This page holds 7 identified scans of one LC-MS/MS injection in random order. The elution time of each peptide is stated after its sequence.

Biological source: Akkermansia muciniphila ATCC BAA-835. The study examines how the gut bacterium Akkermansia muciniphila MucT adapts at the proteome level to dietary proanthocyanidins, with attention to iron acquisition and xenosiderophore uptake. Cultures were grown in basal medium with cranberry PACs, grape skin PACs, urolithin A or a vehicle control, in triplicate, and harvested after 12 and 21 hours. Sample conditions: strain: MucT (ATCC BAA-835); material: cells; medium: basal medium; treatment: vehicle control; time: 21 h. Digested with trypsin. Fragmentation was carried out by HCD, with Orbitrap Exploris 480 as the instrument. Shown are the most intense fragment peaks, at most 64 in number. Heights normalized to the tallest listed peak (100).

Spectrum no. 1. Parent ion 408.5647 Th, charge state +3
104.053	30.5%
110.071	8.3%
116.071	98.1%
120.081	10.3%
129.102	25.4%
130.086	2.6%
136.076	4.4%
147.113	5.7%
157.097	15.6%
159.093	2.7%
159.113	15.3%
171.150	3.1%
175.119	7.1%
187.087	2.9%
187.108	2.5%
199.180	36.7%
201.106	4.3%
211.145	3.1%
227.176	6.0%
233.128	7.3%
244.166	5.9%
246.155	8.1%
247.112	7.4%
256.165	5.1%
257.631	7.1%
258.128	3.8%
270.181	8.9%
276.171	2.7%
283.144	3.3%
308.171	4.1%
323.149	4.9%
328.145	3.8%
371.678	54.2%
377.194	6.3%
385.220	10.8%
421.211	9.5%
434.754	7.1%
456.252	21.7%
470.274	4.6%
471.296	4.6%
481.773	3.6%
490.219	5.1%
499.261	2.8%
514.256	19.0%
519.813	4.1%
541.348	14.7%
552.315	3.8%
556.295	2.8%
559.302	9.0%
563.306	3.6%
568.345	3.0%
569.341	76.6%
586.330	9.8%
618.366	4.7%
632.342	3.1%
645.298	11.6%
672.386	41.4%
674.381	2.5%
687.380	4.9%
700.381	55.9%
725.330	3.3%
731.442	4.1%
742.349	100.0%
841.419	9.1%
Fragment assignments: 175.119 y(1) +R, 377.194 y(3) +AM, 514.256 y(4) +H, 257.631 y(4)++, 645.298 y(5) +M, 323.149 y(5)++, 742.349 y(6) +P, 371.678 y(6)++, 841.419 y(7) +V, 421.211 y(7)++, 499.261 y(9)++ +GV, 227.176 b(2) +LL, 725.330 y(6)-NH3, 199.180 a(2), 256.165 internal-GVV, 270.181 internal-LGV, 104.053 Imm-M, 110.071 Imm-H
Top candidate: LLGVVPMHAMR
ID confidence: almost certain, 99%
RT: 26.4 min

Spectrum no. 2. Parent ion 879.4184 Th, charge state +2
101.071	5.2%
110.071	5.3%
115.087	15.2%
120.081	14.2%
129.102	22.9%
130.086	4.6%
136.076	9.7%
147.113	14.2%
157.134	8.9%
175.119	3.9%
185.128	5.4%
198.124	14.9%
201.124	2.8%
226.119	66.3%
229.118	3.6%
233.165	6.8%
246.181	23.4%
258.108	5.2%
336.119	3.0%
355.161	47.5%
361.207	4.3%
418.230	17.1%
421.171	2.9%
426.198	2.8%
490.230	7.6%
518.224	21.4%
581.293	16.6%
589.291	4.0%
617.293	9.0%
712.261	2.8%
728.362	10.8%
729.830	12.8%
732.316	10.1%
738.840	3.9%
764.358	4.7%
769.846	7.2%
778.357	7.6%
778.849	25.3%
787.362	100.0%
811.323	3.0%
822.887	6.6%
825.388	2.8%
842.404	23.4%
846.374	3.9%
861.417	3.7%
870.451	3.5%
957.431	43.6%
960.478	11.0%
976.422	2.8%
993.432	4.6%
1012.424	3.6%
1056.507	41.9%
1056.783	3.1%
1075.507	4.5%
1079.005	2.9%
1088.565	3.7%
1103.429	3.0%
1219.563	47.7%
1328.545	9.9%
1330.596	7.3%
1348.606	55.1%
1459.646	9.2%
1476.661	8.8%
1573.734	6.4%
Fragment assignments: 147.113 y(1) +K, 246.181 y(2) +V, 361.207 y(3) +D, 418.230 y(4) +G, 581.293 y(5) +Y, 728.362 y(6) +F, 842.404 y(7) +N, 957.431 y(8) +D, 1056.507 y(9) +V, 1219.563 y(10) +Y, 1348.606 y(11) +E, 1476.661 y(12) +Q, 738.840 y(12)++, 787.362 y(13)++ +P, 822.887 y(14)++ +A, 185.128 b(2) +LA, 129.102 y(1)-H2O, 130.086 y(1)-NH3, 1330.596 y(11)-H2O, 1459.646 y(12)-NH3, 729.830 y(12)-H2O++, 778.357 y(13)-H2O++, 778.849 y(13)-NH3++, 157.134 a(2), 198.124 internal-PQ-CO, 226.119 internal-PQ, 258.108 internal-QE, 336.119 internal-YGD, 355.161 internal-PQE, 421.171 internal-QEY, 426.198 internal-APQE, 518.224 internal-PQEY, 617.293 internal-PQEYV, 732.316 internal-PQEYVD, 101.071 Imm-Q, 120.081 Imm-F, 136.076 Imm-Y
Top candidate: LAPQEYVDNFYGDVK
ID confidence: highly likely, 90%
RT: 34.3 min

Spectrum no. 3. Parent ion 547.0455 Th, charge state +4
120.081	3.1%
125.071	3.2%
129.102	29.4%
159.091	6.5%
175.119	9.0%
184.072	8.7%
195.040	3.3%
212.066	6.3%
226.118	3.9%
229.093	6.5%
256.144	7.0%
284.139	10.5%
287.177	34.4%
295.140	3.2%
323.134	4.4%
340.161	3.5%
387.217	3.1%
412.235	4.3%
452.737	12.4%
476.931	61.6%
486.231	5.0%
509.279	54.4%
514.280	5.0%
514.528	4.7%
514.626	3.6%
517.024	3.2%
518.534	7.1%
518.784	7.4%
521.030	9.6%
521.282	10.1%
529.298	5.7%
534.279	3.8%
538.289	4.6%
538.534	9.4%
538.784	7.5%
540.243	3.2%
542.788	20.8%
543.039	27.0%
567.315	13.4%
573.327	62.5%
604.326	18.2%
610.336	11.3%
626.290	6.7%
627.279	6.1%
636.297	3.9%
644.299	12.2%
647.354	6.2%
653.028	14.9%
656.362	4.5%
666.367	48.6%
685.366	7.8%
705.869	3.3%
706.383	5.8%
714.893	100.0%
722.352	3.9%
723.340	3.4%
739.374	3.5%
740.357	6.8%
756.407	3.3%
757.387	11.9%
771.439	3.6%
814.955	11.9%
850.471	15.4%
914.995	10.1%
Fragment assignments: 175.119 y(1) +R, 287.177 y(4)++ +LRE, 387.217 y(6)++ +AE, 452.737 y(7)++ +M, 509.279 y(8)++ +L, 573.327 y(9)++ +K, 666.367 y(10)++ +W, 714.893 y(11)++ +P, 476.931 y(11)+++, 771.439 y(12)++ +L, 514.626 y(12)+++, 814.955 y(13)++ +S, 850.471 y(14)++ +A, 567.315 y(14)+++, 914.995 y(15)++ +E, 653.028 y(16)+++ +K, 518.534 y(17)++++ +N, 229.093 b(2) +NN, 486.231 b(4) +KE, 644.299 b(6) +AS, 757.387 b(7) +L, 685.366 y(5)-NH3, 756.407 y(6)-NH3, 706.383 y(11)-NH3++, 212.066 b(2)-NH3, 340.161 b(3)-NH3, 540.243 b(5)-NH3, 626.290 b(6)-H2O, 627.279 b(6)-NH3, 739.374 b(7)-H2O, 740.357 b(7)-NH3, 542.788 precursor-NH3++++, 256.144 internal-PW-CO, 284.139 internal-PW, 412.235 internal-PWK, 656.362 internal-PWKLM, 159.091 Imm-W, 518.784 y(17)++++ iso1, 543.039 precursor-NH3++++ iso1
Top candidate: NNKEASLPWKLMAELRER
ID confidence: almost certain, 99%
RT: 33.5 min

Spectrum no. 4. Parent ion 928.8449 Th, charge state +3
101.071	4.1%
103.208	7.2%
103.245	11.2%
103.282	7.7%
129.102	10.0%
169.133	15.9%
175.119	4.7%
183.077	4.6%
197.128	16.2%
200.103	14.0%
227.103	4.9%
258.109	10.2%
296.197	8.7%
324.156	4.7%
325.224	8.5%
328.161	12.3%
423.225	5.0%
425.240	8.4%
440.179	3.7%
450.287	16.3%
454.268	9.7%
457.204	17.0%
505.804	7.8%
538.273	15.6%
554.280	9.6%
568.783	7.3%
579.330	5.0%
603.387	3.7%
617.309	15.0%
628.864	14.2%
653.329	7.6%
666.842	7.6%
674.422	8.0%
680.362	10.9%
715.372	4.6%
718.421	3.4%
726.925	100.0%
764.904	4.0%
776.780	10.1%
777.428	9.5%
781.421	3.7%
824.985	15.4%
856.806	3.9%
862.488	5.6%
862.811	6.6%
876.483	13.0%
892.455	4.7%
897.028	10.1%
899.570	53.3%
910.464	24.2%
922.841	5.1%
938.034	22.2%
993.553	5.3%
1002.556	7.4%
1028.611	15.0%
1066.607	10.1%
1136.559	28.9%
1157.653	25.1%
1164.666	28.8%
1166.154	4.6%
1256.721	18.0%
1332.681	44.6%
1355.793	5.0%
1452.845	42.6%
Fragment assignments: 175.119 y(1) +R, 603.387 y(5), 674.422 y(6) +A, 899.570 y(8) +PK, 450.287 y(8)++, 1028.611 y(9) +E, 1157.653 y(10) +E, 579.330 y(10)++, 1256.721 y(11) +V, 628.864 y(11)++, 1355.793 y(12) +V, 1452.845 y(13) +P, 726.925 y(13)++, 824.985 y(15)++ +PV, 938.034 y(17)++ +PE, 1002.556 y(18)++ +E, 1066.607 y(19)++ +K, 1164.666 y(21)++ +PV, 200.103 b(2) +AQ, 328.161 b(3) +Q, 457.204 b(4) +E, 653.329 b(6) +PV, 781.421 b(7) +K, 910.464 b(8) +E, 1136.559 b(10) +PE, 568.783 b(10)++, 617.309 b(11)++ +P, 1332.681 b(12) +V, 666.842 b(12)++, 715.372 b(13)++ +P, 764.904 b(14)++ +V, 505.804 y(9)-H2O++, 993.553 y(18)-H2O++, 183.077 b(2)-NH3, 440.179 b(4)-NH3, 892.455 b(8)-H2O, 922.841 precursor-H2O+++, 169.133 internal-PV-CO, 197.128 internal-PV, 227.103 internal-EP, 258.109 internal-QE, 296.197 internal-VPV, 324.156 internal-PEP, 325.224 internal-PVK, 423.225 internal-PEPV, 425.240 internal-PVVE, 454.268 internal-EPVK, 554.280 internal-PVVEE, 680.362 internal-PVKEPE, 101.071 Imm-Q
Top candidate: AQQEPVKEPEPVPVVEEPKATLITR
ID confidence: almost certain, 99%
RT: 25.2 min

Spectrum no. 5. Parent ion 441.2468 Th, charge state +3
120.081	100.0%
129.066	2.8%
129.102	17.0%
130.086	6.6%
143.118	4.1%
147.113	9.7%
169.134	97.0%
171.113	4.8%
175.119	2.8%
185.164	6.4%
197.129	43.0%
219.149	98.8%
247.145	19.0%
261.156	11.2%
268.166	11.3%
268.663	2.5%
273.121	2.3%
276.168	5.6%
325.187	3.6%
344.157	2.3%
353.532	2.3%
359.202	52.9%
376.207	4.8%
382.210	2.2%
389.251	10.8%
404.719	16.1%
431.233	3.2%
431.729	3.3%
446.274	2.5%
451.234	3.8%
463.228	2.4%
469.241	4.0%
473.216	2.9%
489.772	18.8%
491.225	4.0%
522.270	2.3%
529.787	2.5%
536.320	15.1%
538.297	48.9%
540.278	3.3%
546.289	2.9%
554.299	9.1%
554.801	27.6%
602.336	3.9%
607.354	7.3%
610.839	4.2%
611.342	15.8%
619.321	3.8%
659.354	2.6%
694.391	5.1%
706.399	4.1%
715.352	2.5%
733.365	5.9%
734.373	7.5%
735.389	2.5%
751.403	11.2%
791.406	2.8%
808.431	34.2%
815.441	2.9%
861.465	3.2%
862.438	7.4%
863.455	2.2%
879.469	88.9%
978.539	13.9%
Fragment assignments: 147.113 y(1) +K, 261.156 y(2) +N, 389.251 y(3) +K, 536.320 y(4) +F, 268.663 y(4)++, 607.354 y(5) +A, 694.391 y(6) +S, 751.403 y(7) +G, 376.207 y(7)++, 808.431 y(8) +G, 404.719 y(8)++, 879.469 y(9) +A, 978.539 y(10) +V, 489.772 y(10)++, 538.297 y(11)++ +P, 359.202 y(11)+++, 247.145 b(2) +FV, 129.102 y(1)-H2O, 130.086 y(1)-NH3, 791.406 y(8)-NH3, 861.465 y(9)-H2O, 862.438 y(9)-NH3, 431.233 y(9)-H2O++, 431.729 y(9)-NH3++, 529.787 y(11)-NH3++, 219.149 a(2), 129.066 internal-AG, 143.118 internal-VA-CO, 169.134 internal-VP-CO, 171.113 internal-VA, 197.129 internal-VP, 268.166 internal-PVA, 273.121 internal-AGGS, 276.168 internal-FK, 325.187 internal-PVAG, 382.210 internal-PVAGG, 469.241 internal-PVAGGS, 120.081 Imm-F
Top candidate: FVPVAGGSAFKNK
ID confidence: almost certain, 99%
RT: 18.4 min

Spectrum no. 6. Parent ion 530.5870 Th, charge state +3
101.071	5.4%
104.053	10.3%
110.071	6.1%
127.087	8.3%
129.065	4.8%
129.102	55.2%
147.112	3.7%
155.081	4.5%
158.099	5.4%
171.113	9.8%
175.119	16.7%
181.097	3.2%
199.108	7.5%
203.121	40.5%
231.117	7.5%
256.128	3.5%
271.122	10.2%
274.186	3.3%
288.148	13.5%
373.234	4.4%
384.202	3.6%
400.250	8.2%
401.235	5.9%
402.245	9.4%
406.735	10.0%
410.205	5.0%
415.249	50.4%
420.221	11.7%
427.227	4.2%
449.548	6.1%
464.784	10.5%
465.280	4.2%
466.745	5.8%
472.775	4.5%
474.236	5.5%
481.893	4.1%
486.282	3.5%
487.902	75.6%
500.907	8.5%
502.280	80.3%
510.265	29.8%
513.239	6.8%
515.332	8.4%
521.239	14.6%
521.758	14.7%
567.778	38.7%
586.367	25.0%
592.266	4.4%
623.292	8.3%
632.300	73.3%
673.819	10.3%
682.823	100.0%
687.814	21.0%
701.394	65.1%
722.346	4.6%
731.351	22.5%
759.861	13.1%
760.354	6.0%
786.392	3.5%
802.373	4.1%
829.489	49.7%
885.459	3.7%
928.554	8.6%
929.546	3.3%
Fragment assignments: 175.119 y(1) +R, 420.221 y(4) +ASS, 592.266 y(6) +GD, 410.205 y(8)++ +AR, 466.745 y(9)++ +I, 510.265 y(10)++ +S, 567.778 y(11)++ +D, 632.300 y(12)++ +E, 682.823 y(13)++ +T, 731.351 y(14)++ +P, 487.902 y(14)+++, 759.861 y(15)++ +G, 129.065 b(2) +AG, 802.373 y(8)-NH3, 623.292 y(12)-H2O++, 673.819 y(13)-H2O++, 722.346 y(14)-H2O++, 101.071 a(2), 256.128 internal-GPT
Top candidate: AGPTEDSIARGDASSR
ID confidence: highly likely, 90%
Likely also present: MVKDAIVQR, 2+, precursor 530.30. Ions: 231.117 b(2), 402.245 y(3), 474.236 b(4), 515.332 y(4), 586.367 y(5), 701.394 y(6), 829.489 y(7), 928.554 y(8)
RT: 11.0 min

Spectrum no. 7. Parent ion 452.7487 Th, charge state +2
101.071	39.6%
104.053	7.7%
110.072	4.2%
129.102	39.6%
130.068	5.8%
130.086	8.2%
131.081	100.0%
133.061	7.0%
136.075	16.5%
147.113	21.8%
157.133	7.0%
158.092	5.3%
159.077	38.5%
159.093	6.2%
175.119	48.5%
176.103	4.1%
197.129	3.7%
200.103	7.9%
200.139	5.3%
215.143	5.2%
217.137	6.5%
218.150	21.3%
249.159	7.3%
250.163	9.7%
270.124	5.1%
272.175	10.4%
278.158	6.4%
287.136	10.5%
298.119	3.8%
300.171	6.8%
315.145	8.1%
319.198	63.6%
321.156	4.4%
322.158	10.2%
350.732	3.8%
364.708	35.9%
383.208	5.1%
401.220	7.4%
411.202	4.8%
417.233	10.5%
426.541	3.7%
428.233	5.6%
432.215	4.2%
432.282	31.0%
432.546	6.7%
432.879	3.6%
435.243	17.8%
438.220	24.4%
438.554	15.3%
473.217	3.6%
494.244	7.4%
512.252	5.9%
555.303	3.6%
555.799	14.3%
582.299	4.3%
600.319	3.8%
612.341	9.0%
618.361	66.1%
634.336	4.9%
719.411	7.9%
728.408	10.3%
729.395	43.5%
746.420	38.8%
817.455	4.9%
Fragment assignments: 147.113 y(1) +K, 218.150 y(2) +A, 319.198 y(3) +T, 432.282 y(4) +I, 618.361 y(5) +W, 746.420 y(6) +Q, 817.455 y(7) +A, 159.077 b(2) +SA, 287.136 b(3) +Q, 473.217 b(4) +W, 129.102 y(1)-H2O, 130.086 y(1)-NH3, 200.139 y(2)-H2O, 728.408 y(6)-H2O, 729.395 y(6)-NH3, 364.708 y(6)-H2O++, 131.081 a(2), 200.103 internal-AQ, 272.175 internal-WI-CO, 300.171 internal-WI, 315.145 internal-QW, 383.208 internal-WIT-H2O, 401.220 internal-WIT, 101.071 Imm-Q, 159.093 Imm-W
Top candidate: SAQWITAK
ID confidence: almost certain, 99%
RT: 19.0 min